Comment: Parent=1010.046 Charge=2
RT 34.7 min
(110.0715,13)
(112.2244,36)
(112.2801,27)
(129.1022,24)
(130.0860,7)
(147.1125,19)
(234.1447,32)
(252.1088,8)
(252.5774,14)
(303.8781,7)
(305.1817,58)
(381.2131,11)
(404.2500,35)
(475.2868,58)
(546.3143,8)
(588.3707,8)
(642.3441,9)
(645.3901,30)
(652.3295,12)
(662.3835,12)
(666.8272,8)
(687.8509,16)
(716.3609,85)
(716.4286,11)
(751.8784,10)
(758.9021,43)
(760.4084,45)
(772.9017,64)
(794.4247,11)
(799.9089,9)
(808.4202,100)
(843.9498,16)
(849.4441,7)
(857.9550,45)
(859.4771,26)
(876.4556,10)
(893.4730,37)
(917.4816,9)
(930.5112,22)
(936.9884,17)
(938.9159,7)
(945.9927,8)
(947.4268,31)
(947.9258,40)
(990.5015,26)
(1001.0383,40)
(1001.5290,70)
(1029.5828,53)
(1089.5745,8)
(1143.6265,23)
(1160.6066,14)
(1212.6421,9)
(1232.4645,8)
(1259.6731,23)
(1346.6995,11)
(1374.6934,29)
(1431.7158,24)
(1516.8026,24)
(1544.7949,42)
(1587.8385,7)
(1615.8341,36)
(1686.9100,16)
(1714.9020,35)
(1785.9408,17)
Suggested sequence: GKFGRVDVAVNC[+57.0215]AGIAVASK
Probability correct: 98%
Formula: C87H147N27O26S; Calculated mass: 2018.0731 Da; Explained intensity: 79%; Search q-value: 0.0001; Source protein: 3-hydroxyacyl-CoA dehydrogenase type-2 (HSD17B10, Q99714); Species: Homo sapiens; Neutral mass: 2018.077 Da
Ions assigned: 808.4202 = b16(2+), 716.3609 = b14(2+), 1001.5290 = precursor-NH3(2+), 772.9017 = b15(2+), 475.2868 = y5, 305.1817 = y3, 1029.5828 = b10, 760.4084 = b7, 857.9550 = b17(2+), 1544.7949 = b15, 1001.0383 = precursor-H2O(2+), 893.4730 = b18(2+), 1615.8341 = b16, 1714.9020 = b17, 404.2500 = y4, 234.1447 = y2, 1374.6934 = b13, 990.5015 = y10, 859.4771 = b8, 129.1022 = y1-H2O, 1431.7158 = b14, 1516.8026 = a15, 1143.6265 = b11, 1259.6731 = y13, 930.5112 = b9, 147.1125 = y1, 936.9884 = b19(2+), 1785.9408 = b18, 687.8509 = b13(2+), 1686.9100 = a17, 843.9498 = y17(2+), 1160.6066 = y12, 652.3295 = b12(2+), 716.4286 = y8, 1346.6995 = a13, 876.4556 = y9, 799.9089 = b16-NH3(2+), 917.4816 = y18(2+), 1089.5745 = y11, 546.3143 = b5, 588.3707 = y6, 130.0860 = y1-NH3, 849.4441 = b17-NH3(2+), 1587.8385 = a16

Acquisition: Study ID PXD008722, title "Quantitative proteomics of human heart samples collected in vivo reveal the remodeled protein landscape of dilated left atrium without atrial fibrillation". The sample was prepared from Homo sapiens. Sample details: material: right atrium biopsy; clinical group: mitral valve regurgitation; fraction: 5. The digestion used trypsin. Instrument = Q Exactive; fragmentation = HCD.